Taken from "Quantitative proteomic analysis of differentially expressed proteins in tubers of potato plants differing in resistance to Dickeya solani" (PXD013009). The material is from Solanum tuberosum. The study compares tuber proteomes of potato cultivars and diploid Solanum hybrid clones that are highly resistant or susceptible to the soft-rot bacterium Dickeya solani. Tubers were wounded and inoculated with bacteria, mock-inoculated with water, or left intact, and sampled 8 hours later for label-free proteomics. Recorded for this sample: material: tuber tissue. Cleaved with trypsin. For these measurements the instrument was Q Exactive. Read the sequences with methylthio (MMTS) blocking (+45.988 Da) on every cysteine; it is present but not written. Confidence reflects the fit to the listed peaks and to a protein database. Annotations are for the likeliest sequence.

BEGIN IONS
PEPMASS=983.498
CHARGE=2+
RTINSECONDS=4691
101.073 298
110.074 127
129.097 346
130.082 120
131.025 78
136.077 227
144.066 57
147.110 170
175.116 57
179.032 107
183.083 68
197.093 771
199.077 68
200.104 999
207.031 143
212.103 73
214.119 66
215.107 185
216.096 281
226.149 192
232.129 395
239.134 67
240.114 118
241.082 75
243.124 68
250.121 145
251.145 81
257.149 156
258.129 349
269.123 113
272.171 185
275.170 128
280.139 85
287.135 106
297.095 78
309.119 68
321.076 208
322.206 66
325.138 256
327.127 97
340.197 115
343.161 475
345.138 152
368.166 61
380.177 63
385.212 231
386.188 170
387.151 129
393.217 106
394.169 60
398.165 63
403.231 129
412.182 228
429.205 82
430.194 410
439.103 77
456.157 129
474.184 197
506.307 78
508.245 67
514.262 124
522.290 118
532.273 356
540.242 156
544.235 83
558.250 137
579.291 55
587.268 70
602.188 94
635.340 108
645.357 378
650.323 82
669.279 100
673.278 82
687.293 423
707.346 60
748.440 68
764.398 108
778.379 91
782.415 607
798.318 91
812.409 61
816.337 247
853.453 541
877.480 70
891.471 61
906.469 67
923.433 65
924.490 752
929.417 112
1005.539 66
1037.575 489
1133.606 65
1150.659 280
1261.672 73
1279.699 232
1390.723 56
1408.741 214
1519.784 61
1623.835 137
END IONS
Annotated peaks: 200.104 = internal-AQ; 197.093 = b2-H2O; 924.490 = y8; 782.415 = y6; 853.453 = y7; 1037.575 = y9; 343.161 = b3; 687.293 = b6; 430.194 = b4; 645.357 = y5; 532.273 = y4; 216.096 = internal-QS; 1150.659 = y10; 816.337 = b7; 1279.699 = y11; 412.182 = b4-H2O; 1408.741 = y12; 474.184 = internal-SQEE; 540.242 = b5-H2O; 345.138 = internal-SQE; 558.250 = b5; 1623.835 = y14; 403.231 = y3; 387.151 = internal-QEE; 275.170 = y2; 514.262 = y4-H2O; 269.123 = internal-AQS-H2O; 929.417 = b8; 764.398 = y6-H2O; 287.135 = internal-AQS; 669.279 = b6-H2O; 798.318 = b7-H2O; 280.139 = internal-AAH; 1519.784 = y13-NH3; 144.066 = b1; 1390.723 = y12-H2O
Possible peptides:
  (+42.01)-TAQSQEELLAAHLEQQK [70%]
  (+42.01)-TAQSQEEILAAHLEQQK [30%]
I/L variants: identical fragment masses.